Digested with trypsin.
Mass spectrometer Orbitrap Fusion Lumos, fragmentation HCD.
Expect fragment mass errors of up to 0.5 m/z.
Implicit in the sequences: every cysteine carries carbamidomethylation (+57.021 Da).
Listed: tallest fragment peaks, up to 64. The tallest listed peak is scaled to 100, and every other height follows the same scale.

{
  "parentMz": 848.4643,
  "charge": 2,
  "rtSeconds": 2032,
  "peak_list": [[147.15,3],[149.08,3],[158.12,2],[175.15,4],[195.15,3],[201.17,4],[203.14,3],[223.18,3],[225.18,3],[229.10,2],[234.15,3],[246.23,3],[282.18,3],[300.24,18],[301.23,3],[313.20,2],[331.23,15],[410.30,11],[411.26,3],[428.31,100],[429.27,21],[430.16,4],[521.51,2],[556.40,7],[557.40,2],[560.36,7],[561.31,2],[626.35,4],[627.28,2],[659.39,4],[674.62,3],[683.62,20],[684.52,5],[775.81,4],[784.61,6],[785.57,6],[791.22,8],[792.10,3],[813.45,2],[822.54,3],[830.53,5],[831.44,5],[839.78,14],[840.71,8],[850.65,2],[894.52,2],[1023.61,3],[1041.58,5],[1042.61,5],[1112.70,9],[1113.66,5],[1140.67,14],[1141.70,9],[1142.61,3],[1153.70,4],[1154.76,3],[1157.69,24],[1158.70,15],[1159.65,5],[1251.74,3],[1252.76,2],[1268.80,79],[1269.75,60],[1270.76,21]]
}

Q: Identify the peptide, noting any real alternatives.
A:
#1 DISGPRPGNFVKPPSK (0.99)

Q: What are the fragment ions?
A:
mz,ion
147.15,y1
201.17,a2
229.10,b2
234.15,y2
313.20,y3-H2O
331.23,y3
410.30,y4-H2O
428.31,y4
429.27,y4 13C
556.40,y5
557.40,y5 13C
626.35,b6
683.62,b13++
784.61,y7-H2O
839.78,parent-H2O++
894.52,b9
1023.61,b10-H2O
1041.58,b10
1112.70,a11
1140.67,b11
1141.70,b11 13C
1251.74,b12-NH3
1252.76,b12-NH3 13C
1268.80,b12
1269.75,b12 13C

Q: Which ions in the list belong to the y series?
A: y1, y2, y3, y4 and y5.

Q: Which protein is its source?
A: Uncharacterized protein (Tb08.5H5.480, Q57UJ2), residues 944 to 959.

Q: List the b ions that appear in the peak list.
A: b2, b6, b9, b10, b11, b12 and b13.

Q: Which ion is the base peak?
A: The ion at m/z 428.31 is y4, corresponding to the last 4 residues (PPSK), charge 1+.